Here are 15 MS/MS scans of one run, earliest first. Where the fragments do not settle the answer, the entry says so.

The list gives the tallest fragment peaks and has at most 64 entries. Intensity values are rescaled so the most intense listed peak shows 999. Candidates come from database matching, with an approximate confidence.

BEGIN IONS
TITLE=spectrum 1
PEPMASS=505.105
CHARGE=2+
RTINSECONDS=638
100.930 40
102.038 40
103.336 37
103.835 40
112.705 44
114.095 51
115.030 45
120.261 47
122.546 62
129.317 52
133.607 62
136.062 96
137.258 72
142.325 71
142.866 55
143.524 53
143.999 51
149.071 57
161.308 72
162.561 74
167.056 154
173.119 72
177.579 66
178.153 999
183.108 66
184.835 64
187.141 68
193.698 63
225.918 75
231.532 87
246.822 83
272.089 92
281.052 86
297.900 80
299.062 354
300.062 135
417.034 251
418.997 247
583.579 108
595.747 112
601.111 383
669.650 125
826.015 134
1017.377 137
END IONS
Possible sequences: no peptide assigned

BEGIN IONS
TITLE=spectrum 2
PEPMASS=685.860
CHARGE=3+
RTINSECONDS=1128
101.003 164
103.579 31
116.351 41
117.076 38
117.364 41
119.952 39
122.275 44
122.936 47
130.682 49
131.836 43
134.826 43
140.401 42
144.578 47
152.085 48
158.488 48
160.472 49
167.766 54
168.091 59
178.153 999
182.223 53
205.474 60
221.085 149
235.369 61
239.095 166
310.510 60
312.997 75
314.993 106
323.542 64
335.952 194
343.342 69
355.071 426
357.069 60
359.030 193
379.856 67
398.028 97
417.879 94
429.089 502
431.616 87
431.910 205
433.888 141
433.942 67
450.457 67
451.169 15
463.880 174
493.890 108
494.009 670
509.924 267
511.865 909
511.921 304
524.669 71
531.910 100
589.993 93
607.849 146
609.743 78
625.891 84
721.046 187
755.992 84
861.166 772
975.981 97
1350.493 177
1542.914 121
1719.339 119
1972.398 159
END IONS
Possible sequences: unassigned

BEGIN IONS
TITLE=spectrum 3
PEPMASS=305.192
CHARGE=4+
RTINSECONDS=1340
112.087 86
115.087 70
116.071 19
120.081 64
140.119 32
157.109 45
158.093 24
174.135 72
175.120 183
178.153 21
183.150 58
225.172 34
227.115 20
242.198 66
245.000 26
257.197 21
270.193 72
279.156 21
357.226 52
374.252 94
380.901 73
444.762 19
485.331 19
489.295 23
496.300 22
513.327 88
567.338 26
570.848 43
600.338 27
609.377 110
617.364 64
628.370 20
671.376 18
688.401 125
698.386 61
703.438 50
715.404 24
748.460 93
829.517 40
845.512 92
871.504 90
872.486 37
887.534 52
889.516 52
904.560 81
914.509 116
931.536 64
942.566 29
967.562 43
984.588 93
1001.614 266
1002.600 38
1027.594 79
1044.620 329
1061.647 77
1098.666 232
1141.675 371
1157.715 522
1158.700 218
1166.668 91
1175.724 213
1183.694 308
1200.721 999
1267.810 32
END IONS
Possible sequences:
1. RISRAFRRR	very high
Assignments: R-NH3 immonium (112.087); F immonium (120.081); y1-H2O (157.109); y1-NH3 (158.093); y1 (175.120); a2 (242.198); b2 (270.193); b3 (357.226); a4 (485.331); b4-NH3 (496.300); b4 (513.327); b5-NH3 (567.338); p^2+ (609.377); y4-NH3 (617.364); y5-NH3 (688.401); b7 (887.534); y7-NH3 (931.536); y8-NH3 (1044.620); y8 (1061.647)

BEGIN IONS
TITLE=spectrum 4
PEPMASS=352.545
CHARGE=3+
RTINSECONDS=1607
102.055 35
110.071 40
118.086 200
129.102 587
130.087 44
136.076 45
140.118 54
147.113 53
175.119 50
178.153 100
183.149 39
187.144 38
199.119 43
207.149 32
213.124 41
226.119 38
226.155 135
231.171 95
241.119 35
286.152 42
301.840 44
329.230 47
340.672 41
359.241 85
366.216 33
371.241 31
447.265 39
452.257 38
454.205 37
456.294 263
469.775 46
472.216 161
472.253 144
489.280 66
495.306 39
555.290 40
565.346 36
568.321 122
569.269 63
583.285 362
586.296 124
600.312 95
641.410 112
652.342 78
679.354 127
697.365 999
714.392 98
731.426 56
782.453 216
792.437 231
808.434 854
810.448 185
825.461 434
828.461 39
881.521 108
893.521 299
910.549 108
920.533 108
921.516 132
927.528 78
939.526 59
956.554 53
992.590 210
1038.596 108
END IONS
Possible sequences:
1. KEREGPKLV	high
Assignments: E immonium (102.055); y1 (118.086); internal-PK (226.155); y2 (231.171); b2-NH3 (241.119); internal-ER (286.152); b6-NH3^2+ (340.672); b8^2+ (469.775); internal-EREG (472.216); b5-NH3 (583.285); b5 (600.312); b6-H2O (679.354); b6 (697.365); b7-NH3 (808.434); b7 (825.461); b8-H2O (920.533); b8-NH3 (921.516); y8 (927.528)

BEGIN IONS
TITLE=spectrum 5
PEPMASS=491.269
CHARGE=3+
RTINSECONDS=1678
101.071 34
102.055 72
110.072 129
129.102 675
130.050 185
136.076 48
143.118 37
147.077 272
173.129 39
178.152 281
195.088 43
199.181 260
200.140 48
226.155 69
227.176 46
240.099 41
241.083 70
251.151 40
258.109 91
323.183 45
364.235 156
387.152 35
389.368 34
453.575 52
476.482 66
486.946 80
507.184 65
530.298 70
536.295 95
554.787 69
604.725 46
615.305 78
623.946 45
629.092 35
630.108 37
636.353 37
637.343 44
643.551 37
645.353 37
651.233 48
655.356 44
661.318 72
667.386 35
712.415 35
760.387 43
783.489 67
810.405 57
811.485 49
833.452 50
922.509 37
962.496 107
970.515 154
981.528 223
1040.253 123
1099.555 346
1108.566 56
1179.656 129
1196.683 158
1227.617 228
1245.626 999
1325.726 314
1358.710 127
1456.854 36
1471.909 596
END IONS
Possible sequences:
1. LLHGKYVKEQEQ	high
Assignments: Q immonium (101.071); E immonium (102.055); H immonium (110.072); y1-NH3 (130.050); Y immonium (136.076); y1 (147.077); internal-HG (195.088); a2 (199.181); b2 (227.176); internal-LH (251.151); y2-H2O (258.109); internal-HGK (323.183); b3 (364.235); y3-NH3 (387.152); y11^3+ (453.575); y9^2+ (554.787); y5 (661.318); b6 (712.415); y6 (760.387); a7 (783.489); b7 (811.485); y9 (1108.566); b10-NH3 (1179.656); b10 (1196.683); y10-H2O (1227.617); y10 (1245.626); b11 (1325.726); y11 (1358.710)

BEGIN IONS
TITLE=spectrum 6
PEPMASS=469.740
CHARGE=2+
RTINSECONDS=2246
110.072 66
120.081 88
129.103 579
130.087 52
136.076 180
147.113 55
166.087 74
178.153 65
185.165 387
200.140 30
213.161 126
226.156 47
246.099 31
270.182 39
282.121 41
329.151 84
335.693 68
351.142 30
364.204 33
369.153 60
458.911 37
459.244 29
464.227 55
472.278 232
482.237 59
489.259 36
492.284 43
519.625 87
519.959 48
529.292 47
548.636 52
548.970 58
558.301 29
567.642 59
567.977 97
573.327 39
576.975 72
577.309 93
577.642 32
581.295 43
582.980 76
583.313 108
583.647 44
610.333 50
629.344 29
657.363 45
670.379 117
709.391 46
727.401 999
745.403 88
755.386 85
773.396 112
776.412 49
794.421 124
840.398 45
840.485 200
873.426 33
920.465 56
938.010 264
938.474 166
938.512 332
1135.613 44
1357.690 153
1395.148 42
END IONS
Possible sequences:
1. GSHSLKYF	high
Assignments: H immonium (110.072); F immonium (120.081); Y immonium (136.076); y1 (166.087); b3 (282.121); y2 (329.151); b4-H2O (351.142); b4 (369.153); b5-H2O (464.227); b5 (482.237); b6 (610.333); y5 (657.363); a7 (745.403); b7-H2O (755.386); b7 (773.396); y6-H2O (776.412); y6 (794.421); p (938.474)

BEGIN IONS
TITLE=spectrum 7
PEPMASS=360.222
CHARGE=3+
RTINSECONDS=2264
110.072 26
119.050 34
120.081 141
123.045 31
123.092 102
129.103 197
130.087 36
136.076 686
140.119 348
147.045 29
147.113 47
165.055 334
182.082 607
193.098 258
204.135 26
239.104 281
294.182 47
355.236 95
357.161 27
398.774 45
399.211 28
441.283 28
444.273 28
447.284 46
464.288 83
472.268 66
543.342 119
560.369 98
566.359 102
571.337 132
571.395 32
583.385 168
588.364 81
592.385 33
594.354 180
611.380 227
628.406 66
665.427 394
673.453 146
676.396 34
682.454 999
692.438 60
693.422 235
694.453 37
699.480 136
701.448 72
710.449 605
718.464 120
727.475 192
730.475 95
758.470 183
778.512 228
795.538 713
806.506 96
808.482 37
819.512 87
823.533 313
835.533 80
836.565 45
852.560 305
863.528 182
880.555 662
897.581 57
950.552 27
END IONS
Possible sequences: none found

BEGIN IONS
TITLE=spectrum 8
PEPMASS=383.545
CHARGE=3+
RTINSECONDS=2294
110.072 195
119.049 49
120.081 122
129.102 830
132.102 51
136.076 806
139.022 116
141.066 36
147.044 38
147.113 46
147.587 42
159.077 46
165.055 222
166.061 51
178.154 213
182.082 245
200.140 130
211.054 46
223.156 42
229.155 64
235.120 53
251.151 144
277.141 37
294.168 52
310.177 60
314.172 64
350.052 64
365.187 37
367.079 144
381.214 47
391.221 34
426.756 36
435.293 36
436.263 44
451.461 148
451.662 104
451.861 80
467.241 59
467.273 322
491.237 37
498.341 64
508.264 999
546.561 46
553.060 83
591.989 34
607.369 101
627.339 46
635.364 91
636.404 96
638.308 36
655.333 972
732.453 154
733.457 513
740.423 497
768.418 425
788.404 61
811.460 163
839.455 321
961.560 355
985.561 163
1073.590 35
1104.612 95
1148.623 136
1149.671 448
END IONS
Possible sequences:
1. HRVDFIAKY	very high
Assignments: H immonium (110.072); F immonium (120.081); Y immonium (136.076); b2^2+ (147.587); y1 (182.082); internal-AK (200.140); b2-NH3 (277.141); b2 (294.168); y2 (310.177); y3 (381.214); b4-NH3 (491.237); b4 (508.264); a5 (627.339); b5-NH3 (638.308); b5 (655.333); a6 (740.423); b6 (768.418); a7 (811.460); b7 (839.455); p (1148.623)

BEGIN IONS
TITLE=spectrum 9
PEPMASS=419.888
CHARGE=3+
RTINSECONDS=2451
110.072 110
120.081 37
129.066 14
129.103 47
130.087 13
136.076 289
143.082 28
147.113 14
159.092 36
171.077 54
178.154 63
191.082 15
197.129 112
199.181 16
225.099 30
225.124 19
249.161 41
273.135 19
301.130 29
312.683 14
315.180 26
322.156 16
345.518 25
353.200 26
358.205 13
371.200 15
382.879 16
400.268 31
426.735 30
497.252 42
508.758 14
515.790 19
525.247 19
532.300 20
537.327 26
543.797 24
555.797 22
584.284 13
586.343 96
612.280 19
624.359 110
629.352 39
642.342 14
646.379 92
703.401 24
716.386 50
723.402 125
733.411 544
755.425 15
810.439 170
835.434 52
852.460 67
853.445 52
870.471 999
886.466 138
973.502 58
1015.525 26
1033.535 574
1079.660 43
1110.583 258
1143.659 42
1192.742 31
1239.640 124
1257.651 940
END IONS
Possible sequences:
1. [Gln->pyro-Glu]-QLYHSPARRF	high
Assignments: H immonium (110.072); F immonium (120.081); Y immonium (136.076); a2 (197.129); internal-HS (225.099); b2 (225.124); internal-YH-CO (273.135); internal-YH (301.130); y5-NH3^2+ (315.180); y6-H2O^2+ (358.205); y9^3+ (382.879); y7-H2O^2+ (426.735); a4 (497.252); y8-NH3^2+ (508.758); b4 (525.247); y4-NH3 (532.300); a5 (584.284); b5 (612.280); y5-NH3 (629.352); y5 (646.379); y6-NH3 (716.386); y6 (733.411); y7-H2O (852.460); y7-NH3 (853.445); y7 (870.471); y8-H2O (1015.525); y8 (1033.535); p (1257.651)

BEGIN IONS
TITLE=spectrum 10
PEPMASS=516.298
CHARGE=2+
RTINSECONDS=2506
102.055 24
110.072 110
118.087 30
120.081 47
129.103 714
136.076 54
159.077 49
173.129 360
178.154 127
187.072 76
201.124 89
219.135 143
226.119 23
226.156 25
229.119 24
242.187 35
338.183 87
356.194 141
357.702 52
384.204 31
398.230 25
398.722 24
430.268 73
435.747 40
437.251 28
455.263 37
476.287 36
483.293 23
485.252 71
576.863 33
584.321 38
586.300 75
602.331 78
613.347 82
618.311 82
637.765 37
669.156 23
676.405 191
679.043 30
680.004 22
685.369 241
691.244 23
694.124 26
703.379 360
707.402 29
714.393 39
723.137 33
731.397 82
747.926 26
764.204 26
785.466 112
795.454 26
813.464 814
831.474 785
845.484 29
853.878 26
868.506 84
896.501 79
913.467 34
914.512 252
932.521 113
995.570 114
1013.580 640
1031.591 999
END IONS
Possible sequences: unassigned

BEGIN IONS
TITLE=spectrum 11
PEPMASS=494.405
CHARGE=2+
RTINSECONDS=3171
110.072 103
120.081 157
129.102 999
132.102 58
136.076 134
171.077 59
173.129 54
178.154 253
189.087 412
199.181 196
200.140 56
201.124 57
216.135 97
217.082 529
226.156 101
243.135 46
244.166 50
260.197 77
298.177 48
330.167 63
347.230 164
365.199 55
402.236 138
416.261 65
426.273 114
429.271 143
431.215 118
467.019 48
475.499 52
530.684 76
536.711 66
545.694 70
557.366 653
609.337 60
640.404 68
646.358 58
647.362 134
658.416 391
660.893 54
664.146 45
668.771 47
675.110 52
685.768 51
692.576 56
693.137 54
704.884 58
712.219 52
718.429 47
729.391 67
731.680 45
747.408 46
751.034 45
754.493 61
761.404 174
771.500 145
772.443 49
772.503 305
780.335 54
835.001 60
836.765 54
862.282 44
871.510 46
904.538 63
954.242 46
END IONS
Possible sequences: unassigned

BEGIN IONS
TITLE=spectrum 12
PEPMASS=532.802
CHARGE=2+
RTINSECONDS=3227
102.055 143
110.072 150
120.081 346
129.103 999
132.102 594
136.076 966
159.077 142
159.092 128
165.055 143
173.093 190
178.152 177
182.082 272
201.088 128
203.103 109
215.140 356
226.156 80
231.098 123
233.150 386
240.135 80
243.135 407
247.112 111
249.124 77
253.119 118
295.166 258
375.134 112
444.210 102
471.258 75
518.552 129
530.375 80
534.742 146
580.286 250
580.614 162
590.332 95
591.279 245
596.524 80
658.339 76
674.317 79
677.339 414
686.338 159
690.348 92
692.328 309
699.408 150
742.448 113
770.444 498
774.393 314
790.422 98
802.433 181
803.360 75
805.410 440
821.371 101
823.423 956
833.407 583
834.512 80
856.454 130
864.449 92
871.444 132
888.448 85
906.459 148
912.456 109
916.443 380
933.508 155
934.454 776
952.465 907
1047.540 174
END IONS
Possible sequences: unassigned

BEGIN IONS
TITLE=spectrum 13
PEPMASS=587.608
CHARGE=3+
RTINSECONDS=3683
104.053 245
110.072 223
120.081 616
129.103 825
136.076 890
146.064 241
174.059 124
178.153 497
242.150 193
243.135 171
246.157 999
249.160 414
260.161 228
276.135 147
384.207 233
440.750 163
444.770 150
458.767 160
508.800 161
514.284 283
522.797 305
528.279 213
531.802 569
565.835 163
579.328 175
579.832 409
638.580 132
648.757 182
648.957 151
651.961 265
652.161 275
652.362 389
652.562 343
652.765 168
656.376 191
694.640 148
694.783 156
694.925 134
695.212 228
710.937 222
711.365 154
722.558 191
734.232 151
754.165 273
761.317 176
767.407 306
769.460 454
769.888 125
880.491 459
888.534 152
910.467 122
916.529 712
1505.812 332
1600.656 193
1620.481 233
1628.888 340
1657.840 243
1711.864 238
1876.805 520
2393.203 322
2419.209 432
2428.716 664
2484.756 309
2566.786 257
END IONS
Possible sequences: unknown

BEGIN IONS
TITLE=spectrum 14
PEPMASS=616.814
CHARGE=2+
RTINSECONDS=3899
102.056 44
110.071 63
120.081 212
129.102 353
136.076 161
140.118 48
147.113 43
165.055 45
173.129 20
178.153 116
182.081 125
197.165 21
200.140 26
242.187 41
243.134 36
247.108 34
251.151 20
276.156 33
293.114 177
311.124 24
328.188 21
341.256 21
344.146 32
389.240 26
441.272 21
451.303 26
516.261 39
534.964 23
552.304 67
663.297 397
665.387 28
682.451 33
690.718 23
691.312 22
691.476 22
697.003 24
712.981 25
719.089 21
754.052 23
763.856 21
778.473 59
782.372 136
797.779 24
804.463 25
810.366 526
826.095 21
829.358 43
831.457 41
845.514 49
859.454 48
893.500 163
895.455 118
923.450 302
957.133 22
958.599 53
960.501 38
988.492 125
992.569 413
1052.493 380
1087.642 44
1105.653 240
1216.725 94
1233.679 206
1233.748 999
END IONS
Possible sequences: no confident match

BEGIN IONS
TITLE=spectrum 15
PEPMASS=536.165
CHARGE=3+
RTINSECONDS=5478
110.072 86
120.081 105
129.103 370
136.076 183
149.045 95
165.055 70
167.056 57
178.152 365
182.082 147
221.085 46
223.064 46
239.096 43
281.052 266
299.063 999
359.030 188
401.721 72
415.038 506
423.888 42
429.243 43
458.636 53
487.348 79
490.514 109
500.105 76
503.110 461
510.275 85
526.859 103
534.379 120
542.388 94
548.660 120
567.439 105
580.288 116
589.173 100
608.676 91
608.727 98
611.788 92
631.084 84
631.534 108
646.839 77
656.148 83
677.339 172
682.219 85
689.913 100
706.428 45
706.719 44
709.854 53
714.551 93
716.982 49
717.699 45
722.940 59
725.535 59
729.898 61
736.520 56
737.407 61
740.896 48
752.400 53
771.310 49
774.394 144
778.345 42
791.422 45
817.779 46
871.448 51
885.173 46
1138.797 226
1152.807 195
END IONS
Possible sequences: unknown

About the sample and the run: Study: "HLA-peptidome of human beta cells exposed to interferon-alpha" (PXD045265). Biological source: Homo sapiens. Conditions of this sample: strain: ECN90 beta-cell line; material: pancreatic beta cells; treatment: interferon-alpha; fraction: even HPLC fractions pool. Digestion: none; peptides measured without protease treatment. Recorded on Q Exactive HF.